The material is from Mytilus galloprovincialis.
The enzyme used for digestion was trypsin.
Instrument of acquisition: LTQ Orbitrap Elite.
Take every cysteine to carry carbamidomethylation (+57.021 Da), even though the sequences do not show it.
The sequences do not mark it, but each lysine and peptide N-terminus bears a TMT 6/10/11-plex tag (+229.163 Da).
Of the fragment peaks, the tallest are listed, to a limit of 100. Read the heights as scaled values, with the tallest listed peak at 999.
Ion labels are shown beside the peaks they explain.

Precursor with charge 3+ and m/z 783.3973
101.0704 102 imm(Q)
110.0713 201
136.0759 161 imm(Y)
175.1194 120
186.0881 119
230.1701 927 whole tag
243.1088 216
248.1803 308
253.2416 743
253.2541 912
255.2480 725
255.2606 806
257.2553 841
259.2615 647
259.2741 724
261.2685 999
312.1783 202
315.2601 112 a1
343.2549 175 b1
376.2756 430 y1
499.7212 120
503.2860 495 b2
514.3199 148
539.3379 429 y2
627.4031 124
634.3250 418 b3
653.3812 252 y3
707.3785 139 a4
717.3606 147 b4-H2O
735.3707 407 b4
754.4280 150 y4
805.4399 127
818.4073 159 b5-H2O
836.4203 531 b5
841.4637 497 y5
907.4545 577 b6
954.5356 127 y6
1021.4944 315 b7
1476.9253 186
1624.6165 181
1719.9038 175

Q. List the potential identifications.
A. LCMTTANQNMLSTNYK (0.99)

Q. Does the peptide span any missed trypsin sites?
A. Zero missed sites.

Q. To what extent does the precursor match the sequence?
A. Computed m/z 783.3986, giving -1.7 ppm error.

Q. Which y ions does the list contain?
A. y1, y2, y3, y4, y5 and y6.